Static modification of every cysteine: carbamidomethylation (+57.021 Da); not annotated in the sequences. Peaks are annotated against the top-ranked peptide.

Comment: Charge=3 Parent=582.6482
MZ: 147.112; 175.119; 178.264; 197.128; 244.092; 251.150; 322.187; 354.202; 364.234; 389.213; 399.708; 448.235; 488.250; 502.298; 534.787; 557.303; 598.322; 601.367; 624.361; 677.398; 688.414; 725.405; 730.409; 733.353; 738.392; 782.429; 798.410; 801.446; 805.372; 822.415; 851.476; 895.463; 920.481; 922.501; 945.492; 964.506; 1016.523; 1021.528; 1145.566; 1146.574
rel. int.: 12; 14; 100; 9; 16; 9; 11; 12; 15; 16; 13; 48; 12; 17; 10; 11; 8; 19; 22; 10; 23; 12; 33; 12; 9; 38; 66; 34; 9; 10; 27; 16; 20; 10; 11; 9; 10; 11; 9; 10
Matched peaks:
ion	m/z
y1 +K	147.112
y4 +NAG	389.213
y5 +I	502.298
y6 +V	601.367
y7 +E	730.409
y8 +A	801.446
y9 +Y	964.506
y10 +G	1021.528
b5	624.361
b6 +T	725.405
b7 +G	782.429
b8 +Y	945.492
b9 +A	1016.523
b10 +E	1145.566
b3-H2O++	175.119
b6-H2O++	354.202
b10 iso1	1146.574
First choice: RLPWATGYAEVINAGK, probability 0.99
PTMs: none
Elemental formula: C80H124N22O22
Calculated mass: 1744.9261 Da
Intensity explained: 38%
Bonds covered: 9 of 15
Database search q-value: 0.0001
Protein: Protein phosphatase, Mg2+/Mn2+ dependent 1H (PPM1H, A0A8I5NA17)
Neutral mass: 1744.923 Da
Residues the ladder does not order: R1-A5, N13-G15

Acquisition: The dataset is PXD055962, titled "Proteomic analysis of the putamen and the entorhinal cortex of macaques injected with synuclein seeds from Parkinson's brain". Putamen and entorhinal cortex patches lysed in RIPA; 5 µg protein short SDS-PAGE, in-gel trypsin digestion, peptide extraction; label-free LC-MS/MS on Orbitrap Fusion Lumos. Recorded for this sample: organism: Papio (baboon). Digested with trypsin. Mass spectrometer Orbitrap Fusion Lumos, fragmentation HCD.